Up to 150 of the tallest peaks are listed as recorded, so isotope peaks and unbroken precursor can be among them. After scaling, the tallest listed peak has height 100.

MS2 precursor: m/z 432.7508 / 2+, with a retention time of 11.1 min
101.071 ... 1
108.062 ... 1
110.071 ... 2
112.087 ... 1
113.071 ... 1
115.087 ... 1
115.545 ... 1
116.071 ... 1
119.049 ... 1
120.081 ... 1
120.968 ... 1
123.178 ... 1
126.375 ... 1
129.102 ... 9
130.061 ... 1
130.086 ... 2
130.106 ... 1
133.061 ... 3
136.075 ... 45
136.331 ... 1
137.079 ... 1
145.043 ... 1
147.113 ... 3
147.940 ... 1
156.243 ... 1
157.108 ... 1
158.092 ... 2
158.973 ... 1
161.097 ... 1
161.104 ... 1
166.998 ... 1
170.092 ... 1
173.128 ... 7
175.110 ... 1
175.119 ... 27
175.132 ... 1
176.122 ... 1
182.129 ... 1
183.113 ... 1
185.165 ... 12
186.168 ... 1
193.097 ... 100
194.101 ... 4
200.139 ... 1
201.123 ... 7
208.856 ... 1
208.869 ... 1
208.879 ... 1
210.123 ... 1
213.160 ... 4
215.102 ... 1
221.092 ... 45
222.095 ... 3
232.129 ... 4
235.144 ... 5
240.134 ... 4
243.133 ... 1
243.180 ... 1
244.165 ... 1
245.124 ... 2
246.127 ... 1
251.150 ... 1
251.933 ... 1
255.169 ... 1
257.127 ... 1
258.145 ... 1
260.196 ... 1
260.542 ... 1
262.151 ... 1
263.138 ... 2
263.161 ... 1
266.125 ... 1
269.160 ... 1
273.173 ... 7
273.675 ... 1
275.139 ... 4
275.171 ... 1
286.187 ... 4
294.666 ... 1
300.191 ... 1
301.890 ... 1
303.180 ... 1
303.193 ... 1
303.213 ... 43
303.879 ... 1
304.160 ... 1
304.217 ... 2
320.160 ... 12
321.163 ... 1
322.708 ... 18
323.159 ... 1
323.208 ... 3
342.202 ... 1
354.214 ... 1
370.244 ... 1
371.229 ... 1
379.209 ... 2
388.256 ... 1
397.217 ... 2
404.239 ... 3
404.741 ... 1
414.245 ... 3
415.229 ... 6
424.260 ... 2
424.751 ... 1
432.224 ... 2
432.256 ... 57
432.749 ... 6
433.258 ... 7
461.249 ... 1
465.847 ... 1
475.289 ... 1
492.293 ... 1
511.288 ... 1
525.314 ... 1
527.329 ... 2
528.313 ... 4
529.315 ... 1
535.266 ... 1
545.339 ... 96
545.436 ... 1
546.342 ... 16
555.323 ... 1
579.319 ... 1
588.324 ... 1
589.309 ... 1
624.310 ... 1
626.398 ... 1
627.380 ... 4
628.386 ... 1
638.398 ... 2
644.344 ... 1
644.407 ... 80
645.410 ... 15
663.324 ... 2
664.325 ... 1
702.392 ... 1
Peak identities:
175.119 y1
303.213 y2
545.339 y4
273.173 y4^2+
644.407 y5
322.708 y5^2+
404.239 y6^2+
221.092 b2
320.160 b3
157.108 y1-H2O
158.092 y1-NH3
286.187 y2-NH3
414.245 y3-H2O
527.329 y4-H2O
528.313 y4-NH3
626.398 y5-H2O
627.380 y5-NH3
415.229 b4-H2O
193.097 a2
432.749 precursor^2+
185.165 internal VI-CO
213.160 internal VI
235.144 internal YV-CO
240.134 internal EK-H2O
243.133 internal IE
258.145 internal EK
263.138 internal YV
342.202 internal VIE
371.229 internal IEK
112.087 immonium R-NH3
136.075 immonium Y
137.079 immonium Y isotope
176.122 y1 isotope
186.168 internal VI-CO isotope
194.101 a2 isotope
222.095 b2 isotope
273.675 y4^2+ isotope
304.217 y2 isotope
321.163 b3 isotope
323.208 y5^2+ isotope
404.741 y6^2+ isotope
529.315 y4-NH3 isotope
546.342 y4 isotope
628.386 y5-NH3 isotope
645.410 y5 isotope
Best hit: GYVIEKR
Confidence: 0.45
Could also be: GYVLEKR [0.45]
The I/L forms fit the peaks equally well.
Measured neutral mass: 863.487 Da

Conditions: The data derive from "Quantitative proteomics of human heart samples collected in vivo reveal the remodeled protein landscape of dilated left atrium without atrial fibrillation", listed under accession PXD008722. The specimen is from Homo sapiens. Sample conditions: material: right atrium biopsy; clinical group: mitral valve regurgitation; fraction: 9. Enzymatic digestion was performed using trypsin. Instrument = Q Exactive; fragmentation = HCD.